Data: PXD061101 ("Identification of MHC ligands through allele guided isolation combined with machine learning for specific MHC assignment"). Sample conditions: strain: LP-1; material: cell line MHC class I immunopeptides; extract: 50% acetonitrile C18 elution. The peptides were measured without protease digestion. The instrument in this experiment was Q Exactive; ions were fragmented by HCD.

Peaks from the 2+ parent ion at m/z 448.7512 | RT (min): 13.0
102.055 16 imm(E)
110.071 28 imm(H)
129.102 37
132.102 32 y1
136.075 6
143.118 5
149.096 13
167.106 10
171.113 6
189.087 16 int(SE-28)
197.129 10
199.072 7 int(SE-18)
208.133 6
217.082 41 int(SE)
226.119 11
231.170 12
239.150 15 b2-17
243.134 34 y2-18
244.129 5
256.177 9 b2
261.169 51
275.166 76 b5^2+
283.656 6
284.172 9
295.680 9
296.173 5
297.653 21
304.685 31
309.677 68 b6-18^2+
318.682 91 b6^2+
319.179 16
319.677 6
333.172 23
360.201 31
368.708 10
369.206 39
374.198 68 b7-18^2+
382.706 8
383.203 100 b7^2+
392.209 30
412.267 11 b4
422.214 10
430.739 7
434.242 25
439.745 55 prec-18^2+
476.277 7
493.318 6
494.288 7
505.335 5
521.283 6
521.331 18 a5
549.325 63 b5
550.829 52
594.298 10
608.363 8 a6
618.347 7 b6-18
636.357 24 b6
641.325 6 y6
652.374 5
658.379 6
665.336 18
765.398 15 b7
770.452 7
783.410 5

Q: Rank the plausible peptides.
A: VRVGHSEL
Assignment confidence: very strong